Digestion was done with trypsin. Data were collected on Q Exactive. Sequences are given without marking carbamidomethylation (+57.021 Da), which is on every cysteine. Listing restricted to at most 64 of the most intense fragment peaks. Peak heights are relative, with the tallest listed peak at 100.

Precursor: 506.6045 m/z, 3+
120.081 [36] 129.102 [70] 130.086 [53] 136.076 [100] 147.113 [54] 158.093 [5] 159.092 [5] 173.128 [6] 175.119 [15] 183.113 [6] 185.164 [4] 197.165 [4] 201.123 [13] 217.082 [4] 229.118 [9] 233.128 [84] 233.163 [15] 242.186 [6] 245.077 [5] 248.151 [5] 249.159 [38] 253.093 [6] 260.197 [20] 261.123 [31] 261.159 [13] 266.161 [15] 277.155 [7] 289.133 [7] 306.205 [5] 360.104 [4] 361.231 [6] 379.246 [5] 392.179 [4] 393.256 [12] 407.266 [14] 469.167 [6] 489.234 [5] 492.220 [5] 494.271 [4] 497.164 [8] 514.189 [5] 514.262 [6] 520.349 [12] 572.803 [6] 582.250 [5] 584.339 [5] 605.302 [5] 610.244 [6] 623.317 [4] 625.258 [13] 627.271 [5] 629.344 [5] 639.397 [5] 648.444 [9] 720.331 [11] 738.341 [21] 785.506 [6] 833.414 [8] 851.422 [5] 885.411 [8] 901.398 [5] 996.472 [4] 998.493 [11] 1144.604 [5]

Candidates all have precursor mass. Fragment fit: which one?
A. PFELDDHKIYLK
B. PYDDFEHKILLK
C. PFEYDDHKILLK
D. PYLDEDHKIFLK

D

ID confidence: firm
Assigned peaks: F immonium 120.081, y1-H2O+ 129.102, y1-NH3+ 130.086, Y immonium 136.076, y1+ 147.113, LD-CO internal 201.123, DE-CO internal 217.082, LD internal 229.118, a2+ 233.128, IF-CO internal 233.163, y2-H2O+ 242.186, DE internal 245.077, YL-CO internal 249.159, DH internal 253.093, y2+ 260.197, b2+ 261.123, IF internal 261.159, HK internal 266.161, YL internal 277.155, DED internal 360.104, HKI internal 379.246, YLD internal 392.179, y6++ 393.256, y3+ 407.266, b4+ 489.234, DHKI internal 494.271, DEDH internal 497.164, y4+ 520.349, y9++ 572.803, y10++ 629.344, y5+ 648.444, y6+ 785.506, y9+ 1144.604